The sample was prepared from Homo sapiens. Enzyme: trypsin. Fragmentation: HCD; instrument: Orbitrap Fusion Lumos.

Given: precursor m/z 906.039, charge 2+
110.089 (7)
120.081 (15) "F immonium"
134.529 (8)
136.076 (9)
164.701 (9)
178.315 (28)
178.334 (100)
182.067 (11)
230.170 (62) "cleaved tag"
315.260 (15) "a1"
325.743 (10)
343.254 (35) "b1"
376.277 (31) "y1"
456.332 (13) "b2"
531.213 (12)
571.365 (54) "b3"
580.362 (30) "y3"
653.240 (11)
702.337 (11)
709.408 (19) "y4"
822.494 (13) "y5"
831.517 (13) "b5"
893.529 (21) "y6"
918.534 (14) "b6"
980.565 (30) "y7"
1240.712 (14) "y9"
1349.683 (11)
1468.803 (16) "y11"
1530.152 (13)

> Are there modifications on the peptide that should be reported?
Yes. Mods: a TMT 6/10/11-plex tag on the N-terminus and a TMT 6/10/11-plex tag on K12.

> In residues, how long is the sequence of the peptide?
Number of residues: 12.

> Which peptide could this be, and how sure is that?
(+229.16)-IIDFLSALEGFK(+229.16), 99%

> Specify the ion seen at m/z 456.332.
The ion at m/z 456.332 is b2, corresponding to the first 2 residues (II), charge 1+.

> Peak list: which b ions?
b1, b2, b3, b5 and b6.